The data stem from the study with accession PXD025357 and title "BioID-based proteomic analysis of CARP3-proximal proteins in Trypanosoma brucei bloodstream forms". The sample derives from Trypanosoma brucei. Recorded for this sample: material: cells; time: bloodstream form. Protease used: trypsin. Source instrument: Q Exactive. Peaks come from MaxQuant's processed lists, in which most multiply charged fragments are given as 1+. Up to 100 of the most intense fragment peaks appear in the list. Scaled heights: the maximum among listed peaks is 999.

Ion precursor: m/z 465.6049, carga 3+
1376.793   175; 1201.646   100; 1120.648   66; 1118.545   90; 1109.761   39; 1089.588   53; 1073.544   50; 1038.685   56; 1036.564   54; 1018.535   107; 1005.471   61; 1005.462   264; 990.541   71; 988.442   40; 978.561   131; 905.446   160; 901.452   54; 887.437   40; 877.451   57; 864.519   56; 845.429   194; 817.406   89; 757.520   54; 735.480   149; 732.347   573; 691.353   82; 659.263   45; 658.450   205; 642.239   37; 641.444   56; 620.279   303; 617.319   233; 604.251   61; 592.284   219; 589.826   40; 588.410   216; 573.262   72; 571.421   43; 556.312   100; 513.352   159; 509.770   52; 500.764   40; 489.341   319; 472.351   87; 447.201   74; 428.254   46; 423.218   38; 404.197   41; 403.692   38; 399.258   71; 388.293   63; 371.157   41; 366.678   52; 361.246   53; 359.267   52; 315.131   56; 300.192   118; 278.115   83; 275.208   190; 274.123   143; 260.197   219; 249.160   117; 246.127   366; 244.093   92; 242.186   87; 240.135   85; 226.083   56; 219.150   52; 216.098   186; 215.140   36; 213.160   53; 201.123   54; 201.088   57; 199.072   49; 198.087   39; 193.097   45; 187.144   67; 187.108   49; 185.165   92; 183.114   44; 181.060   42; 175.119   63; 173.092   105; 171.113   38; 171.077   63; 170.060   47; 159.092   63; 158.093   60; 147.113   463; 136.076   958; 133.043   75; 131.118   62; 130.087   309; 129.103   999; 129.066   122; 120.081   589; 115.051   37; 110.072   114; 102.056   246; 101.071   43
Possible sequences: {"EKQDHVSVLVLK": "firm, 99%"}
Modified residues: none
Theoretical neutral mass: 1393.7929 Da
Matched intensity: 31%
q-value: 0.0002
Species: Trypanosoma brucei
Precursor neutral mass: 1393.793 Da
Peak identities: 101.071 Imm-Q, 102.056 a1, 110.072 Imm-H, 129.103 y1-18, 130.087 y1-17, 147.113 y1, 240.135 b2-18, 242.186 y2-18, 260.197 y2, 300.192 internal SVL, 359.267 y3, 399.258 internal VSVL, 403.692 b7-18^2, 472.351 y4, 509.770 b9-18^2, 571.421 y5, 620.279 b5-18, 658.450 y6, 757.520 y7, 905.446 b8-18, 1018.535 b9-18, 1120.648 y10-17